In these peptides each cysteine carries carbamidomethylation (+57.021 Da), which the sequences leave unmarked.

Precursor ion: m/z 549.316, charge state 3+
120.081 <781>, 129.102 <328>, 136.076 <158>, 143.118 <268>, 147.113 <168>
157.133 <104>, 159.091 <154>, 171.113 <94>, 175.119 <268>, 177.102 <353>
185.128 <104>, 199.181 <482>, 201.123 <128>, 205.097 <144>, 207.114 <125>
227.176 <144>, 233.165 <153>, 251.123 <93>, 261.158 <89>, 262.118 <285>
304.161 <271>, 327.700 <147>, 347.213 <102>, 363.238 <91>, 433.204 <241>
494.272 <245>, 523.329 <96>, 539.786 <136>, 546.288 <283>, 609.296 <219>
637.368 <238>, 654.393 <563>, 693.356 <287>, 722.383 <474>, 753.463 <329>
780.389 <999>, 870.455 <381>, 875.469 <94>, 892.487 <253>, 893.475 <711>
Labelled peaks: 175.119 (y1) | 304.161 (y2) | 433.204 (y3) | 546.288 (y4) | 693.356 (y5) | 780.389 (y6) | 893.475 (y7) | 654.393 (b6) | 327.700 (b6++) | 753.463 (b7) | 875.469 (y7-H2O) | 523.329 (b5-NH3) | 637.368 (b6-NH3) | 157.133 (LA-CO internal) | 185.128 (LA internal) | 199.181 (IL-CO internal) | 201.123 (LS internal) | 227.176 (IL internal) | 233.165 (FI-CO internal) | 261.158 (FI internal) | 120.081 (imm F)
Peptide matches:
  KILANNVLSFIEER, probability 99%
Chemical formula: C74H124N20O22
Monoisotopic mass: 1644.9199 Da
Matched intensity: 62%
Protein's organism: Psylliodes chrysocephalus
Observed mass: 1644.926 Da
Residues whose order the peaks leave open: K1-N6

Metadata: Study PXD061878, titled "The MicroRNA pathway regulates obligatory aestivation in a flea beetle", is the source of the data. The sample comes from Psylliodes chrysocephalus. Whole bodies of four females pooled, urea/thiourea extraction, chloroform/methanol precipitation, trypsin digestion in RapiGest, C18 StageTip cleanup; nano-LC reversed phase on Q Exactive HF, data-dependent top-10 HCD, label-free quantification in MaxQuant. Experimental condition: material: whole body, adult females (pool of 4). Protein digestion was performed with trypsin. Method used for fragmentation: HCD.